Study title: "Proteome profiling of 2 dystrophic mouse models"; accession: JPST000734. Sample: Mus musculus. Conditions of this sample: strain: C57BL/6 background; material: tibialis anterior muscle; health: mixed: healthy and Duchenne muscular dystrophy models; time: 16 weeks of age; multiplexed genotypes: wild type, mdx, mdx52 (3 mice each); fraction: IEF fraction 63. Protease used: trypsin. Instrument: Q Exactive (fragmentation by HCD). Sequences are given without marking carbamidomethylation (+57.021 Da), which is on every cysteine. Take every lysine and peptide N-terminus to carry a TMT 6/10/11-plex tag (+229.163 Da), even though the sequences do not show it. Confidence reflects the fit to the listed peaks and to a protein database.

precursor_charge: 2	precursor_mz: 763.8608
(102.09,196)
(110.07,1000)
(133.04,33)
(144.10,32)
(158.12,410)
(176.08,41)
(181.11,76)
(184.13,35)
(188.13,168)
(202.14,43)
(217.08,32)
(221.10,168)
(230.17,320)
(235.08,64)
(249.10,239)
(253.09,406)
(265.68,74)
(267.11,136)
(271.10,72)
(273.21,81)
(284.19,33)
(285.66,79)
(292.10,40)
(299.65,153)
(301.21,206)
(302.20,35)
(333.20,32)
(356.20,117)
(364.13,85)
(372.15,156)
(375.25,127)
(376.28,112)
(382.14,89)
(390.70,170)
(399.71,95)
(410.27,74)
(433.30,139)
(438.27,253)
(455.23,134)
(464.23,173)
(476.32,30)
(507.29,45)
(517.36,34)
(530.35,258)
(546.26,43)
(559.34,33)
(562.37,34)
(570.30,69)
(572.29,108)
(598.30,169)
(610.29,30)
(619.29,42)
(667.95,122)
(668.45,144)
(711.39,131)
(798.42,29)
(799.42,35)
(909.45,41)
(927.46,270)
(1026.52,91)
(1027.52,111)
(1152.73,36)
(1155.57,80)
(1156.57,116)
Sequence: AHCLSEVEHDT (confidence 0.99)
PTMs: only the fixed ones | Formula: C60[13C]4H100N17[15N]O23S | Monoisotopic mass: 1525.7034 Da | Precursor mass error: +2.4 ppm | Bond coverage: 8 of 10 | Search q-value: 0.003 | Protein: Albumin (Alb, P07724) | Protein's organism: Mus musculus | Precursor neutral mass: 1525.707 Da | Order not shown by the fragments: H9-T11
Identified fragments: 372.15 -> y_3; 301.21 -> b_1; 438.27 -> b_2; 598.30 -> b_3; 711.39 -> b_4; 798.42 -> b_5; 399.71 -> b_5++; 927.46 -> b_6; 464.23 -> b_6++; 1026.52 -> b_7; 1155.57 -> b_8; 217.08 -> y_2-H2O; 390.70 -> b_5-H2O++; 909.45 -> b_6-H2O; 455.23 -> b_6-H2O++; 273.21 -> a_1; 410.27 -> a_2; 570.30 -> a_3; 249.10 -> EH-H2O internal; 253.09 -> HD internal; 267.11 -> EH internal; 364.13 -> EHD-H2O internal; 382.14 -> EHD internal; 110.07 -> immonium H; 133.04 -> immonium C(cam); 230.17 -> intact tag; 1027.52 -> b_7 isotope